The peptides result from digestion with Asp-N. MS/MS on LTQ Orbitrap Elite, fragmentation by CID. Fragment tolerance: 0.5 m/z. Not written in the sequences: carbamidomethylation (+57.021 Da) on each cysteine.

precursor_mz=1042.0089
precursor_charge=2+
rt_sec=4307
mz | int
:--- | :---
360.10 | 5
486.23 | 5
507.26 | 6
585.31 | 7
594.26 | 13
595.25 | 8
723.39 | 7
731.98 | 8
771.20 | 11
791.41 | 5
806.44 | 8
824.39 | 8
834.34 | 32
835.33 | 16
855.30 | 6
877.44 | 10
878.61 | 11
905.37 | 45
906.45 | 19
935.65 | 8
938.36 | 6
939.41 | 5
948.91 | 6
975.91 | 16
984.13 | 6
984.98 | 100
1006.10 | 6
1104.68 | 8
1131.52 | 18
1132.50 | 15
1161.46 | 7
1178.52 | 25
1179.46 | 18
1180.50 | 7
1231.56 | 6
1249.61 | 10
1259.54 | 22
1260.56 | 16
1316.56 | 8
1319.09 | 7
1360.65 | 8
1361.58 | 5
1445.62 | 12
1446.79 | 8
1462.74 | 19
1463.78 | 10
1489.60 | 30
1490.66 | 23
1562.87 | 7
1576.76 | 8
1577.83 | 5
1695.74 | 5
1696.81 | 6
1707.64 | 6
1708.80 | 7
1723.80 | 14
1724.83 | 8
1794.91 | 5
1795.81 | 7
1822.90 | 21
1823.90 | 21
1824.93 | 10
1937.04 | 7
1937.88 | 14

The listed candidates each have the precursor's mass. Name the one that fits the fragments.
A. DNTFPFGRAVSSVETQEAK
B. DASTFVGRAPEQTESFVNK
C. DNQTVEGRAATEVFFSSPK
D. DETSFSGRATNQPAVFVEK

Option B: DASTFVGRAPEQTESFVNK. Count of matched b and y ions: 6 for A, 23 for B, 3 for C and 7 for D.

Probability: 99%
Peak labels: 984.98 [y18^2] | 905.37 [b9] | 834.34 [b8] | 1489.60 [b14] | 1178.52 [y10] | 1490.66 [b14 13C] | 1259.54 [b12] | 1822.90 [b17] | 1823.90 [b17 13C] | 906.45 [b9 13C] | 1462.74 [y13] | 1131.52 [b11] | 1179.46 [y10 13C] | 1260.56 [b12 13C] | 835.33 [b8 13C] | 1132.50 [b11 13C] | 1723.80 [b16] | 594.26 [y5] | 1445.62 [y13-NH3] | 1249.61 [y11] | 1463.78 [y13 13C] | 877.44 [a9] | 1446.79 [y13-NH3 13C] | 1576.76 [b15] | 1724.83 [b16 13C] | 731.98 [y13^2] | 1360.65 [b13] | 824.39 [y7] | 1708.80 [y15] | 1161.46 [y10-NH3] | 723.39 [y6] | 1937.04 [b18] | 507.26 [y4] | 948.91 [y17^2] | 360.10 [y3] | 1794.91 [a17] | 1577.83 [b15 13C] | 1361.58 [b13 13C] | 1695.74 [a16]